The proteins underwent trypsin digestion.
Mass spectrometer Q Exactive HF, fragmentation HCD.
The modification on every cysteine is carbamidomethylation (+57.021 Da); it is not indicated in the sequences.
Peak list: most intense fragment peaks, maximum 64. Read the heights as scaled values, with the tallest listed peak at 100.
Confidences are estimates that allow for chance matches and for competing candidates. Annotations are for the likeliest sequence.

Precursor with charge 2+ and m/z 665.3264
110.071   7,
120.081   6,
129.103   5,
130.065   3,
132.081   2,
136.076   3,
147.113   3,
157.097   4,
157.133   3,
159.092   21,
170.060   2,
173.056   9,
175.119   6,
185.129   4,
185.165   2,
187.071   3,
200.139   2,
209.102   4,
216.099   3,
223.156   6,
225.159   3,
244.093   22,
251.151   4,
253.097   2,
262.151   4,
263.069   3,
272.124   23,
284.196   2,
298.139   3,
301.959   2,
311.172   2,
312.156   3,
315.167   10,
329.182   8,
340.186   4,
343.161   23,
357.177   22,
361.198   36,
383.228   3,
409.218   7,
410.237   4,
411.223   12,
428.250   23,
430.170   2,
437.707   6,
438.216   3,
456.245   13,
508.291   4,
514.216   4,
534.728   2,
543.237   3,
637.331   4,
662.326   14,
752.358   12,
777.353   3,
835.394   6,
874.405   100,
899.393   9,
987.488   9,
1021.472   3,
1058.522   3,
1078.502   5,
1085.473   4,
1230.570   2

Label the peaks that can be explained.
- y1+, 175.119
- y2+, 361.198
- y5+, 662.326
- y6+, 777.353
- y7+, 874.405
- y7++, 437.707
- y8+, 987.488
- y9+, 1058.522
- y11+, 1230.570
- b2+, 157.097
- b3+, 272.124
- b4+, 343.161
- b5+, 456.245
- a2+, 129.103
- a4+, 315.167
- a5+, 428.250
- AL-CO internal, 157.133
- GD internal, 173.056
- AL internal, 185.129
- DA internal, 187.071
- GDA internal, 244.093
- GDAL internal, 357.177
- PDSVD internal, 514.216
- immonium W, 159.092

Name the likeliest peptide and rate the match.
VGDALPDSVDWR
Match probability: 0.99

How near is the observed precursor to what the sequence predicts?
Taking 665.3253 as the calculated m/z, the error equals +1.6 ppm.

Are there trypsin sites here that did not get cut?
Missed sites: 0.

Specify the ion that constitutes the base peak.
m/z 874.405 = y7+; the last 7 residues (PDSVDWR), charge 1+.